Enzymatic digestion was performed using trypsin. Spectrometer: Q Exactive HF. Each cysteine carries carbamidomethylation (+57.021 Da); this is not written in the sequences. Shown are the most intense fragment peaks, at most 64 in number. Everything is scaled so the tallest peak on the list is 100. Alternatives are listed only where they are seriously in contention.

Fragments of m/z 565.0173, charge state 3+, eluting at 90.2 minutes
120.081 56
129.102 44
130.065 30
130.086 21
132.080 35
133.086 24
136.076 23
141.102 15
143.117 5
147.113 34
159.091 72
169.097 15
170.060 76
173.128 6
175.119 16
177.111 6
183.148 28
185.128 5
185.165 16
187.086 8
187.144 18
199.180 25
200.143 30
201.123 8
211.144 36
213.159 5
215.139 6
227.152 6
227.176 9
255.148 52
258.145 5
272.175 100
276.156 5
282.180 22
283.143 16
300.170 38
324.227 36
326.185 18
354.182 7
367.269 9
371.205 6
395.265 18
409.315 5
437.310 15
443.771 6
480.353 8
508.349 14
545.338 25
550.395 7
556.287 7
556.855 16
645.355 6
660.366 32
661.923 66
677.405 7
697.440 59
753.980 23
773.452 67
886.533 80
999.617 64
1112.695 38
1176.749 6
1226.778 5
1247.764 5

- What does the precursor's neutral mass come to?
  The value is 1692.030 Da, the product of (m/z − 1.00728) and 3.

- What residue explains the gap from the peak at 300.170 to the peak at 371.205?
  The residue matching the gap of 71.035 is alanine (A), residue mass 71.037.

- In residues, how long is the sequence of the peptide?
  14 residues long.

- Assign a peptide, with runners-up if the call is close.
  WLAPLLLLIDRLEK
Reliability: secure

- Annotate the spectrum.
  a2: 272.175
y7: 886.533
imm. W: 159.091
y6: 773.452
y11^2: 661.923
y8: 999.617
y12^2: 697.440
y1-18: 129.102
b2: 300.170
y9: 1112.695
int. PLL: 324.227
int. PL: 211.144
y1: 147.113
y5: 660.366
int. PL-28: 183.148
y4: 545.338
int. LL-28: 199.180
y13^2: 753.980
int. LAP: 282.180
y1-17: 130.086
int. LAPL: 395.265
y9^2: 556.855
int. AP: 169.097
int. AP-28: 141.102
int. PLLL: 437.310
int. LL: 227.176
int. PLLLL: 550.395
b3: 371.205
y7^2: 443.771
y2-18: 258.145
y2: 276.156
int. LA: 185.128